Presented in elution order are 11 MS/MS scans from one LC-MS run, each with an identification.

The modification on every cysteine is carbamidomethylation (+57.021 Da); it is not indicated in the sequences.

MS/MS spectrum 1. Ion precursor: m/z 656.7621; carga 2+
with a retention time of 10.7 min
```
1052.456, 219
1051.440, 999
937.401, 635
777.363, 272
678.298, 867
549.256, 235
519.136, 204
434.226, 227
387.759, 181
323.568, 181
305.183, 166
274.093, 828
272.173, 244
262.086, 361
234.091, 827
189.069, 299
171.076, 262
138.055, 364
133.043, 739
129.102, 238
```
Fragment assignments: 305.183 -> y3+ +SAK, 434.226 -> y4+ +E, 549.256 -> y5+ +D, 678.298 -> y6+ +E, 777.363 -> y7+ +V, 937.401 -> y8+ +C, 1051.440 -> y9+ +N, 262.086 -> b2+ +CT, 129.102 -> y1-H2O+, 519.136 -> b4-NH3+, 133.043 -> a1+, 234.091 -> a2+
Leading candidate: CTNCVEDESAK
Chance of being right: 0.99
Modifications: only the fixed ones
Formula: C49H81N15O23S2
Backbone bonds with an ion: 7 of 10
Precursor neutral mass: 1311.510 Da

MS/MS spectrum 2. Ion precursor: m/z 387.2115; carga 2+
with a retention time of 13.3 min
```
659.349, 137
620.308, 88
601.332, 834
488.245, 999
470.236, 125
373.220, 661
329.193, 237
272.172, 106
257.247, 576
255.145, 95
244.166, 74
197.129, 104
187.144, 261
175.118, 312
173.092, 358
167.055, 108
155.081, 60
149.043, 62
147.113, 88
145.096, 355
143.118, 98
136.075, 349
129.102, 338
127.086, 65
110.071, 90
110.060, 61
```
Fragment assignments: 175.118 -> y1+ +R, 272.172 -> y2+ +P, 373.220 -> y3+ +T, 488.245 -> y4+ +D, 601.332 -> y5+ +I, 173.092 -> b2+ +AT, 255.145 -> y2-NH3+, 470.236 -> y4-H2O+, 155.081 -> b2-H2O+, 145.096 -> a2+
Leading candidate: ATIDTPR
Chance of being right: 0.99
Modifications: none
Formula: C32H56N10O12
Backbone bonds with an ion: 5 of 6
Source protein: Arrestin domain-containing protein 1 (ARRDC1, A0A8C0RDZ2)
Precursor neutral mass: 772.408 Da

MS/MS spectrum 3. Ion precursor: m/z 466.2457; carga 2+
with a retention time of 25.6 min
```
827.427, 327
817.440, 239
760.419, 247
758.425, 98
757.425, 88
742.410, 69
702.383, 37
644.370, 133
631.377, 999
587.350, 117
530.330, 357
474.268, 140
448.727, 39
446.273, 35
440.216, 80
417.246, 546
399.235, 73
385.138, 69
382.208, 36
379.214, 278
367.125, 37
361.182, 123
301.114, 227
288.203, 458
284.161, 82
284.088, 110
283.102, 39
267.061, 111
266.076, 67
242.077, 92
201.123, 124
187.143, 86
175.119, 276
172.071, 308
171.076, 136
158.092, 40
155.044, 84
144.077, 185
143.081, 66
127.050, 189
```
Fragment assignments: 175.119 -> y1+ +R, 288.203 -> y2+ +L, 417.246 -> y3+ +E, 530.330 -> y4+ +I, 631.377 -> y5+ +T, 760.419 -> y6+ +E, 817.440 -> y7+ +G, 172.071 -> b2+ +NG, 301.114 -> b3+ +E, 158.092 -> y1-NH3+, 399.235 -> y3-H2O+, 742.410 -> y6-H2O+, 155.044 -> b2-NH3+, 283.102 -> b3-H2O+, 284.088 -> b3-NH3+, 385.138 -> b4-NH3+, 144.077 -> a2+
Leading candidate: NGETIELR
Chance of being right: 0.99
Modifications: none
Formula: C38H66N12O15
Backbone bonds with an ion: 7 of 7
Source protein: Transcobalamin-2 (TCN2, A0A8C0RQ11)
Precursor neutral mass: 930.477 Da

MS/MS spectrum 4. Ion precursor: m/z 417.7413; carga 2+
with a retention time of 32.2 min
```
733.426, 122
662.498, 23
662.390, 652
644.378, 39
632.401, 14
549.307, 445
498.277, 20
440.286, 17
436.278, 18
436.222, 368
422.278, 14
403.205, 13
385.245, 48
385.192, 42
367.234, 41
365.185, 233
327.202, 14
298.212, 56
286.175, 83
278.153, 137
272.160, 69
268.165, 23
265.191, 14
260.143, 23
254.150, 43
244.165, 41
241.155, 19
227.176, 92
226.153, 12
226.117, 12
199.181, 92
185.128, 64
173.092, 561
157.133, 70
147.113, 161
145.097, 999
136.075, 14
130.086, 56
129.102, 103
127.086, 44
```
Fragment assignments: 147.113 -> y1+ +K, 278.153 -> y2+ +M, 365.185 -> y3+ +S, 436.222 -> y4+ +A, 549.307 -> y5+ +L, 662.390 -> y6+ +L, 733.426 -> y7+ +A, 173.092 -> b2+ +TA, 286.175 -> b3+ +L, 129.102 -> y1-H2O+, 130.086 -> y1-NH3+, 260.143 -> y2-H2O+, 644.378 -> y6-H2O+, 268.165 -> b3-H2O+, 145.097 -> a2+, 157.133 -> int. AL-CO, 185.128 -> int. AL, 199.181 -> int. LL-CO, 227.176 -> int. LL, 254.150 -> int. LAS-H2O, 272.160 -> int. LAS, 298.212 -> int. ALL, 385.245 -> int. LLAS
Leading candidate: TALLASMK
Chance of being right: 0.99
Modifications: none
Formula: C36H67N9O11S
Backbone bonds with an ion: 7 of 7
Source protein: Transcobalamin-2 (TCN2, A0A8C0TJF2)
Precursor neutral mass: 833.468 Da

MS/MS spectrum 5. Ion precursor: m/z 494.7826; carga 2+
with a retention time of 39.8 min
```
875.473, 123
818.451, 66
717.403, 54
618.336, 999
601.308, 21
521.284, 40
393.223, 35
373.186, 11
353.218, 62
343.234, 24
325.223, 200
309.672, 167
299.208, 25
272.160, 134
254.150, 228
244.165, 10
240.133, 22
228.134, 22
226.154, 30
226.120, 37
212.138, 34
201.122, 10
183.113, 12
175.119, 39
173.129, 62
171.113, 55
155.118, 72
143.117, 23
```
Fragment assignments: 175.119 -> y1+ +R, 393.223 -> y3+ +FA, 521.284 -> y4+ +Q, 618.336 -> y5+ +P, 309.672 -> y5++, 717.403 -> y6+ +V, 818.451 -> y7+ +T, 875.473 -> y8+ +G, 171.113 -> b2+ +LG, 272.160 -> b3+ +T, 601.308 -> y5-NH3+, 254.150 -> b3-H2O+, 353.218 -> b4-H2O+, 143.117 -> a2+, 244.165 -> a3+, 173.129 -> int. TV-CO, 183.113 -> int. TV-H2O, 201.122 -> int. TV, 226.120 -> int. PQ, 373.186 -> int. PQF
Leading candidate: LGTVPQFAR
Chance of being right: 0.99
Modifications: none
Formula: C45H73N13O12
Backbone bonds with an ion: 7 of 8
Source protein: Basement membrane-specific heparan sulfate proteoglycan core protein (HSPG2, A0A8C0M575)
Precursor neutral mass: 987.551 Da

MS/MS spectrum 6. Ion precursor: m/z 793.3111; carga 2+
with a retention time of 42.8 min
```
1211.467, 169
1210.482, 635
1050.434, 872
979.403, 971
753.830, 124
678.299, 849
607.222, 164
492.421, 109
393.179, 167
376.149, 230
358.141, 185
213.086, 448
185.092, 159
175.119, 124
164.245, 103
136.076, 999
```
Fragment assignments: 175.119 -> y1+ +R, 678.299 -> y6+, 979.403 -> y8+ +WD, 1050.434 -> y9+ +A, 1210.482 -> y10+ +C, 213.086 -> b2+ +DP, 376.149 -> b3+ +Y, 607.222 -> b5+ +CA, 358.141 -> b3-H2O+, 185.092 -> a2+, 136.076 -> Y immonium
Leading candidate: DPYCAWDGQACSR
Chance of being right: 0.99
Modifications: only the fixed ones
Formula: C65H92N20O23S2
Backbone bonds with an ion: 6 of 12
Source protein: Semaphorin 3F (SEMA3F, A0A8C0N197)
Precursor neutral mass: 1584.608 Da

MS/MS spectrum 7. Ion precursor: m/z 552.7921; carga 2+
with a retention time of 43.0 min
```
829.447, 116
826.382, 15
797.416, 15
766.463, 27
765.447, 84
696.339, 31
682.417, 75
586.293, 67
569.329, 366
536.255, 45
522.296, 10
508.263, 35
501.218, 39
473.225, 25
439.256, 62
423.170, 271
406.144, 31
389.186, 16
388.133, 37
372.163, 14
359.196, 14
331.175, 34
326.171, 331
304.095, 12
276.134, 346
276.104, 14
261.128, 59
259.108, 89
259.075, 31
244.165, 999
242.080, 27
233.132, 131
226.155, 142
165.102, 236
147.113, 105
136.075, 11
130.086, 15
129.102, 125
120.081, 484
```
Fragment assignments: 147.113 -> y1+ +K, 244.165 -> y2+ +P, 359.196 -> y3+ +D, 569.329 -> y5+ +PL, 682.417 -> y6+ +I, 829.447 -> y7+ +M[+15.9949], 276.134 -> b2+ +FQ, 423.170 -> b3+ +M[+15.9949], 536.255 -> b4+ +I, 129.102 -> y1-H2O+, 130.086 -> y1-NH3+, 226.155 -> y2-H2O+, 765.447 -> y7-CH4SO+, 259.108 -> b2-NH3+, 406.144 -> b3-NH3+, 797.416 -> b7-CH4SO+, 233.132 -> int. M[+15.9949]I-CO, 261.128 -> int. M[+15.9949]I, 326.171 -> int. PLD, 389.186 -> int. QM[+15.9949]I, 439.256 -> int. IPLD, 120.081 -> F immonium
Leading candidate: FQM[+15.9949]IPLDPK
Chance of being right: 0.99
Modifications: oxidation on M3
Formula: C51H81N11O14S
Backbone bonds with an ion: 6 of 8
Precursor neutral mass: 1103.570 Da

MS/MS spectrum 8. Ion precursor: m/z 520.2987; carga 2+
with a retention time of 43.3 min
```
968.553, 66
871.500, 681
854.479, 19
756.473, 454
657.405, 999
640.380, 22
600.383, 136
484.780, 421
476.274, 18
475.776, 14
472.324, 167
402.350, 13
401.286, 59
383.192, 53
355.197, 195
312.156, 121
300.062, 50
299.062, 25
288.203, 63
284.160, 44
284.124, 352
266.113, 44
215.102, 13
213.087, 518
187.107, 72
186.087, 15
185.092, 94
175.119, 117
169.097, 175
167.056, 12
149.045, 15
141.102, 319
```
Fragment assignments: 175.119 -> y1+ +R, 288.203 -> y2+ +L, 401.286 -> y3+ +L, 472.324 -> y4+ +A, 600.383 -> y5+ +Q, 657.405 -> y6+ +G, 756.473 -> y7+ +V, 871.500 -> y8+ +D, 968.553 -> y9+ +P, 484.780 -> y9++, 169.097 -> b2+ +AP, 284.124 -> b3+ +D, 383.192 -> b4+ +V, 640.380 -> y6-NH3+, 854.479 -> y8-NH3+, 475.776 -> y9-H2O++, 266.113 -> b3-H2O+, 141.102 -> a2+, 355.197 -> a4+, 185.092 -> int. PD-CO, 186.087 -> int. GQ, 187.107 -> int. DV-CO, 213.087 -> int. PD, 215.102 -> int. DV, 312.156 -> int. PDV
Leading candidate: APDVGQALLR
Chance of being right: 0.99
Modifications: none
Formula: C45H78N14O14
Backbone bonds with an ion: 9 of 9
Precursor neutral mass: 1038.583 Da

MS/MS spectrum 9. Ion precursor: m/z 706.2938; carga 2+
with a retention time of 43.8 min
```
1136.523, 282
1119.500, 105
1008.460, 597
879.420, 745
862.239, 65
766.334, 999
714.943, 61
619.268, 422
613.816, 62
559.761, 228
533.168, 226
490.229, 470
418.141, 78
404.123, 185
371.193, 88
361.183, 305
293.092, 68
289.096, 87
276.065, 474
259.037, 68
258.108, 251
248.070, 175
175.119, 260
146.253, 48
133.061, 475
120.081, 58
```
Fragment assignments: 175.119 -> y1+ +R, 361.183 -> y3+ +GE, 490.229 -> y4+ +E, 619.268 -> y5+ +E, 766.334 -> y6+ +F, 879.420 -> y7+ +L, 1008.460 -> y8+ +E, 1136.523 -> y9+ +Q, 276.065 -> b2+ +DC, 404.123 -> b3+ +Q, 533.168 -> b4+ +E, 1119.500 -> y9-NH3+, 559.761 -> y9-H2O++, 248.070 -> a2+, 258.108 -> int. QE, 289.096 -> int. CQ, 371.193 -> int. QEL, 418.141 -> int. CQE, 120.081 -> F immonium
Leading candidate: DCQELFEEGER
Chance of being right: 0.99
Modifications: only the fixed ones
Formula: C57H86N16O24S
Backbone bonds with an ion: 8 of 10
Source protein: Angiopoietin like 4 (ANGPTL4, A0A8C0NFB0)
Precursor neutral mass: 1410.573 Da

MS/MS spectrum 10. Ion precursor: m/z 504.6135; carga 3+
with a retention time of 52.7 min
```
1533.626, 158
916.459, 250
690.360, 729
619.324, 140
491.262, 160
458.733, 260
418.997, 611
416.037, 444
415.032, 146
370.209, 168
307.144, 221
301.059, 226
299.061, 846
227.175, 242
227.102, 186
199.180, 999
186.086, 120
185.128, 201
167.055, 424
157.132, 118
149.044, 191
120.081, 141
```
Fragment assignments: 307.144 -> y2+ +CK, 491.262 -> y4+ +AL, 619.324 -> y5+ +Q, 690.360 -> y6+ +A, 916.459 -> y8+ +PE, 458.733 -> y8++, 227.175 -> b2+ +LI, 199.180 -> a2+, 157.132 -> int. LA-CO, 185.128 -> int. LA, 186.086 -> int. AN, 227.102 -> int. PE, 370.209 -> int. LAAN
Leading candidate: LILAANPEAQALCK
Chance of being right: 0.90
Modifications: only the fixed ones
Formula: C66H114N18O20S
Backbone bonds with an ion: 6 of 13
Source protein: Galectin-3-binding protein (CANT1, A0A8C0RWJ2)
Precursor neutral mass: 1510.819 Da

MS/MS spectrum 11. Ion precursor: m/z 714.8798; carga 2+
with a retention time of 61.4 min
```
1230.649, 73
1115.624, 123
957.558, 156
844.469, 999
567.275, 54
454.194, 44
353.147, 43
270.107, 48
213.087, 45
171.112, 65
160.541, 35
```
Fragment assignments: 844.469 -> y8+, 957.558 -> y9+ +L, 1115.624 -> y11+ +GT, 1230.649 -> y12+ +D, 353.147 -> b4-H2O+, 454.194 -> b5-H2O+, 567.275 -> b6-H2O+, 171.112 -> a2+, 213.087 -> int. PD, 270.107 -> int. PDG
Leading candidate: TPDGTLPGSLMLAR
Chance of being right: 0.90
Modifications: none
Formula: C61H105N17O20S
Backbone bonds with an ion: 4 of 13
Precursor neutral mass: 1427.745 Da

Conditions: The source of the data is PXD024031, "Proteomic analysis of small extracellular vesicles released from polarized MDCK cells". In terms of species, the sample is from Canis lupus familiaris. Digestion of the proteins employed trypsin. Instrument used: Q Exactive.